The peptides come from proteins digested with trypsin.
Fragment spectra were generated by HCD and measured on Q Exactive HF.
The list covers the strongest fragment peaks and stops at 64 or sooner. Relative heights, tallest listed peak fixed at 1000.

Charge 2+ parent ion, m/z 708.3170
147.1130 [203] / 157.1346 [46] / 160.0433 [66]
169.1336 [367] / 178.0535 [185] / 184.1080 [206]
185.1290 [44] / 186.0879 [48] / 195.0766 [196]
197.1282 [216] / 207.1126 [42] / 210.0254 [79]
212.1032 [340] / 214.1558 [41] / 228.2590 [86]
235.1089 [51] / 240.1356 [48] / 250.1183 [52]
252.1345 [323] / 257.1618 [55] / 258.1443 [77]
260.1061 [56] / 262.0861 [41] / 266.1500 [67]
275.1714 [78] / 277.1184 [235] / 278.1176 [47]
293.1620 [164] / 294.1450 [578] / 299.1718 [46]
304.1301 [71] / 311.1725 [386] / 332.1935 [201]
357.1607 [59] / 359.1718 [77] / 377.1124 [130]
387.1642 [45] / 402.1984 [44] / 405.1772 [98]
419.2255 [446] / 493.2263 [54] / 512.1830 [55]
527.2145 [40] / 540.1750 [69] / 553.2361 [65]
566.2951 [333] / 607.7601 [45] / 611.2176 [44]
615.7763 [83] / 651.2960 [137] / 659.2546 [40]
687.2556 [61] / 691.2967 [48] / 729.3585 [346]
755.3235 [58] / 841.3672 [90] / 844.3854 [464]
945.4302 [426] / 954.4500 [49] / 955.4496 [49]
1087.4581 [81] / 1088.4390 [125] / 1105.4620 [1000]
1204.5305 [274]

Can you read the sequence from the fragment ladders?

Precursor m/z = 708.3170, charge = 2+, neutral mass = 1414.619 Da.

Reading the y ions from the C-terminus, with water plus a proton (19.018) as the start:
y1 147.1130: +128.0952 = K
y2 275.1714: +128.0584 = Q
y3 332.1935: +57.0221 = G
y4 419.2255: +87.0320 = S
y5 566.2951: +147.0696 = F
y6 729.3585: +163.0634 = Y
y7 844.3854: +115.0269 = D
y8 945.4302: +101.0448 = T
y9 1105.4620: +160.0318 = C(+57.02)
y10 1204.5305: +99.0685 = V
Remaining mass between the last y ion and MH+: 211.10 = possibly N + P (order not shown)

Stepping through the b ions from the N-terminus, beginning from a proton (1.007):
b2 212.1032: +211.0959 = possibly N + P (order not shown)
b3 311.1725: +99.0693 = V

Sequence with mass gaps: <211.0959>VC(+57.02)TDYFSGQK.

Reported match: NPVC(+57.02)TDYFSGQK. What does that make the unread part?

211.0959: NP, 211.096 by calculation
Its calculated mass is 1414.619 Da, and the precursor gives 1414.619.

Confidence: 0.99
Interpreted peaks:
- 147.1130: y1 +K
- 275.1714: y2 +Q
- 332.1935: y3 +G
- 419.2255: y4 +S
- 566.2951: y5 +F
- 729.3585: y6 +Y
- 844.3854: y7 +D
- 945.4302: y8 +T
- 1105.4620: y9 +C(+57.02)
- 553.2361: y9(2+)
- 1204.5305: y10 +V
- 651.2960: y11(2+) +P
- 212.1032: b2 +NP
- 311.1725: b3 +V
- 257.1618: y2-18
- 258.1443: y2-17
- 402.1984: y4-17
- 1087.4581: y9-18
- 1088.4390: y9-17
- 195.0766: b2-17
- 293.1620: b3-18
- 294.1450: b3-17
- 184.1080: a2
- 169.1336: internal PV-28
- 186.0879: internal GQ
- 197.1282: internal PV
- 207.1126: internal FS-28
- 235.1089: internal FS
- 260.1061: internal VC(+57.02)
- 262.0861: internal C(+57.02)T
- 357.1607: internal PVC(+57.02)
- 377.1124: internal C(+57.02)TD
- 527.2145: internal TDYF
- 540.1750: internal C(+57.02)TDY